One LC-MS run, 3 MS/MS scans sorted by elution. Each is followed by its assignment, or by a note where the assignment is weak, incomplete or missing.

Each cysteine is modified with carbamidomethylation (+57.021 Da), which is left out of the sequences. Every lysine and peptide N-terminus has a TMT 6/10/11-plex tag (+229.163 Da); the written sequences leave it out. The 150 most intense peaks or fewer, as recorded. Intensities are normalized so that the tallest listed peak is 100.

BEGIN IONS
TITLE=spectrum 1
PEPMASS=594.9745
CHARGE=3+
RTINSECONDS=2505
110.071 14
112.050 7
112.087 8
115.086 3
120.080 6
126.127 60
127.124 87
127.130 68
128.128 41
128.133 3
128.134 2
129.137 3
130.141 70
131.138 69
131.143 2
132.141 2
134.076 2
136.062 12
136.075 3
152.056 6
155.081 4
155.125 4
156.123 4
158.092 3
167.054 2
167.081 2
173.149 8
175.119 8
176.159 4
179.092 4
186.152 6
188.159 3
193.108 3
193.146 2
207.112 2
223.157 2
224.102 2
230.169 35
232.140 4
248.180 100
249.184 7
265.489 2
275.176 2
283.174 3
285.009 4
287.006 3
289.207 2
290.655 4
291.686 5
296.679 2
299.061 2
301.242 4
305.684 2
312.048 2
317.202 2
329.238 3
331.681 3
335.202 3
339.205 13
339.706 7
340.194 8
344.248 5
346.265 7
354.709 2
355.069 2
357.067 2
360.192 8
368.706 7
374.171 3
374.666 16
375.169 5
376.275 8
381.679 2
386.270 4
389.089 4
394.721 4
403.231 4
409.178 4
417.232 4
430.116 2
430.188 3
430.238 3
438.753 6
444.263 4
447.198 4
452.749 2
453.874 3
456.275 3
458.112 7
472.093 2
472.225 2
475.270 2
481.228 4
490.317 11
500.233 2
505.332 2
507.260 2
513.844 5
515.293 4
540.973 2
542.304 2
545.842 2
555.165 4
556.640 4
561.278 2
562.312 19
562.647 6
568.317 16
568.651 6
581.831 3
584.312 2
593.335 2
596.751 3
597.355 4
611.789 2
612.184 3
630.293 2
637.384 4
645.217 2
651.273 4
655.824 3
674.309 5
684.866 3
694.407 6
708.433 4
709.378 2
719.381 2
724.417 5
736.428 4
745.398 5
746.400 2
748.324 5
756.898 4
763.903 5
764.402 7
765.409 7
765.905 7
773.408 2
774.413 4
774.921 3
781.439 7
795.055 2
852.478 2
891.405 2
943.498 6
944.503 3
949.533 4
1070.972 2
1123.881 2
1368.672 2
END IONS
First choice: RSHS[+79.9663]GPAGSFNK
Match confidence: 98%
Matched intensity: 51%
Cleavages seen: 9 of 11
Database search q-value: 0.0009
Protein: ERBB receptor feedback inhibitor 1 (ERRFI1, Q9UJM3)
Neutral mass: 1781.902 Da
Peak annotations: 376.275 y1, 490.317 y2, 637.384 y3, 724.417 y4, 781.439 y5, 852.478 y6, 949.533 y7, 475.270 y7(2+), 386.270 b1, 305.684 b3(2+), 456.275 b2-17, 593.335 b3-17, 296.679 b3-18(2+), 340.194 b4-98(2+), 368.706 b5-98(2+), 409.178 b5-17(2+), 417.232 b6-98(2+), 452.749 b7-98(2+), 562.312 precursor-98(3+), 110.071 imm. H, 112.087 imm. R-17, 120.080 imm. F, 230.169 intact tag, 126.127 tag reporter, 127.124 tag reporter, 127.130 tag reporter, 128.128 tag reporter, 128.133 tag reporter, 128.134 tag reporter, 129.137 tag reporter, 130.141 tag reporter, 131.138 tag reporter, 131.143 tag reporter, 132.141 tag reporter iso1, 562.647 precursor-98(3+) iso1

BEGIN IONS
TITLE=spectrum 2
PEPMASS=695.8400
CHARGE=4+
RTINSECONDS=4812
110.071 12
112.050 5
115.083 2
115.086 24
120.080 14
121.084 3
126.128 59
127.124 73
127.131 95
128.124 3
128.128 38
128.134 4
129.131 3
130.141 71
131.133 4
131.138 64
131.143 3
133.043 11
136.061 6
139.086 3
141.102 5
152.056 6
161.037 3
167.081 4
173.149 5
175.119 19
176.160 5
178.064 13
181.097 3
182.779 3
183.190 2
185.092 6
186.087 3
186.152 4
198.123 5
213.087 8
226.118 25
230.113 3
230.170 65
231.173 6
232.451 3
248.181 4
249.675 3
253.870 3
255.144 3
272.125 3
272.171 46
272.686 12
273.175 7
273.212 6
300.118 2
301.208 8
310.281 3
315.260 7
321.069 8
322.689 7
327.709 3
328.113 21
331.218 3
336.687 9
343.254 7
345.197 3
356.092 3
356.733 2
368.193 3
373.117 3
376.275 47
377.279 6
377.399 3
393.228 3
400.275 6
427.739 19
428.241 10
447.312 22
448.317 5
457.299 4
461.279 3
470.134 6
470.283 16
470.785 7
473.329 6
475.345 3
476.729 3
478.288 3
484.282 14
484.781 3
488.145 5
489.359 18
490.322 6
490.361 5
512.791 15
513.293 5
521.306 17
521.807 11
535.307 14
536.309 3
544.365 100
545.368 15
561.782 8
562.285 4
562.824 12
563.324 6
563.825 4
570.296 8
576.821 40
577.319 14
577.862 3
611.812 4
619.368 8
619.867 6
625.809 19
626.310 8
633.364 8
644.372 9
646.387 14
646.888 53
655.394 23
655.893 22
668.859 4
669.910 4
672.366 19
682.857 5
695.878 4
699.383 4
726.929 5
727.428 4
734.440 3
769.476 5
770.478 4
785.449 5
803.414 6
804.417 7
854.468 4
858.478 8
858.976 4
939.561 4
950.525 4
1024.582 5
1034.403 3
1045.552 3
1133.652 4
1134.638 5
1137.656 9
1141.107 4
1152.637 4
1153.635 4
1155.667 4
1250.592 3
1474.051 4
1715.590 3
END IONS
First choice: TFGHLS[+79.9663]LGQICCPDDPQPAK with an M+1 precursor
Match confidence: 99%
Matched intensity: 62%
Cleavages seen: 12 of 19
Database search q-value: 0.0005
Protein: Microtubule-actin cross-linking factor 1, isoforms 6/7 (MACF1, O94854)
Neutral mass: 2779.331 Da (M+1 peak)
Peak annotations: 376.275 y1, 447.312 y2, 544.365 y3, 272.686 y3(2+), 769.476 y5, 331.218 b1, 478.288 b2, 535.307 b3, 672.366 b4, 336.687 b4(2+), 785.449 b5, 393.228 b5(2+), 476.729 b6(2+), 561.782 b8(2+), 625.809 b9(2+), 655.394 y4-17, 854.468 b6-98, 427.739 b6-98(2+), 484.282 b7-98(2+), 1024.582 b8-98, 512.791 b8-98(2+), 1152.637 b9-98, 576.821 b9-98(2+), 633.364 b10-98(2+), 644.372 a4, 328.113 PDD internal, 373.117 CPD internal, 488.145 CPDD internal, 110.071 imm. H, 120.080 imm. F, 133.043 imm. C(cam), 230.170 intact tag, 126.128 tag reporter, 127.124 tag reporter, 127.131 tag reporter, 128.124 tag reporter, 128.128 tag reporter, 128.134 tag reporter, 129.131 tag reporter, 130.141 tag reporter, 131.133 tag reporter, 131.138 tag reporter, 131.143 tag reporter, 121.084 imm. F iso1, 231.173 intact tag iso1, 377.279 y1 iso1, 428.241 b6-98(2+) iso1, 448.317 y2 iso1, 484.781 b7-98(2+) iso1, 513.293 b8-98(2+) iso1, 536.309 b3 iso1, 545.368 y3 iso1, 562.285 b8(2+) iso1, 577.319 b9-98(2+) iso1, 626.310 b9(2+) iso1, 770.478 y5 iso1, 1153.635 b9-98 iso1

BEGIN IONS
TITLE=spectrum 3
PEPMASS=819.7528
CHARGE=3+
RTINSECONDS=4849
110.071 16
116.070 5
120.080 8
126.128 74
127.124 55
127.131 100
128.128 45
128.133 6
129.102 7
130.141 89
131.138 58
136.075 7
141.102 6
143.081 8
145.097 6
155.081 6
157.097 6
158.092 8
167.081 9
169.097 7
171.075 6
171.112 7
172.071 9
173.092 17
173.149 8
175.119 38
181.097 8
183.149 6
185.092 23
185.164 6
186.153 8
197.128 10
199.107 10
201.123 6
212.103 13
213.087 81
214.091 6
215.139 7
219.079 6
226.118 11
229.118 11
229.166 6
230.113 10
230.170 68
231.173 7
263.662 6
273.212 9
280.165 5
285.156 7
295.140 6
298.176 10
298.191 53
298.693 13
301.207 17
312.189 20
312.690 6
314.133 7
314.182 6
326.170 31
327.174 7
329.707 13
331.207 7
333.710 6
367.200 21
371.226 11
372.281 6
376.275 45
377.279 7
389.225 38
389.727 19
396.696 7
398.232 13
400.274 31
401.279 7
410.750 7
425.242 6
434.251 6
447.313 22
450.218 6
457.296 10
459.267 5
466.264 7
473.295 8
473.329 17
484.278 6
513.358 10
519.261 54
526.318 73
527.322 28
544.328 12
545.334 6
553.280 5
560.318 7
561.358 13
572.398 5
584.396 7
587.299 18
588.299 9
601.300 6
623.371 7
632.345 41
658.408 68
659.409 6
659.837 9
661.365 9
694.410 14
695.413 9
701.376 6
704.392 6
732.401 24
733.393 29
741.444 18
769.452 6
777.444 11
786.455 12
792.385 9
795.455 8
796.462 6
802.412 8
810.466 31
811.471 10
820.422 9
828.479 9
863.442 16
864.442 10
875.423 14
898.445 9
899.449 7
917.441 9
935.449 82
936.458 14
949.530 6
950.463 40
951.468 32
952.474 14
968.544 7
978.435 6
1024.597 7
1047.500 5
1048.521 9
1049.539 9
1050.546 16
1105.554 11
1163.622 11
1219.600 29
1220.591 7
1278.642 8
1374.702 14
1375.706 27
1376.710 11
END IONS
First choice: AVGS[+79.9663]PATATP[+15.9949]DLVSMATTQGVR with an M+2 precursor
Match confidence: 60%
Alternative assignments: AVGS[+79.9663]PATATPDLVSM[+15.9949]ATTQGVR with an M+2 precursor (35%)
Positional isomers that this scan does not fully resolve.
Protein: E1A-binding protein p400 (EP400, Q96L91)
Neutral mass: 2456.237 Da (M+2 peak)
Peak annotations under the best match: 175.119 y1, 331.207 y3, 459.267 y4, 560.318 y5, 661.365 y6, 732.401 y7, 863.442 y8, 950.463 y9, 1049.539 y10, 301.207 b1, 400.274 b2, 457.296 b3, 792.385 b6, 158.092 y1-17, 314.182 y3-17, 526.318 b4-98, 623.371 b5-98, 694.410 b6-98, 795.455 b7-98, 875.423 b7-18, 1047.500 b9-18, 273.212 a1, 372.281 a2, 285.156 QGV internal, 230.170 intact tag, 126.128 tag reporter, 127.124 tag reporter, 127.131 tag reporter, 128.128 tag reporter, 128.133 tag reporter, 130.141 tag reporter, 131.138 tag reporter, 231.173 intact tag iso1, 401.279 b2 iso1, 527.322 b4-98 iso1, 695.413 b6-98 iso1, 796.462 b7-98 iso1, 864.442 y8 iso1, 951.468 y9 iso1, 952.474 y9 iso2, 1050.546 y10 iso1

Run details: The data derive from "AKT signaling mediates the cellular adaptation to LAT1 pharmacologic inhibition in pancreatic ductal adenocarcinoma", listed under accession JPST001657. Sampled organism(s): Homo sapiens. Cell lysates digested, labelled with tandem mass tags, phosphopeptides enriched by immobilized metal affinity chromatography (stepwise elution fractions); LC-MS/MS on a Q Exactive with MS2-based TMT quantitation. For digestion, trypsin was used. The mass spectrometer was Q Exactive.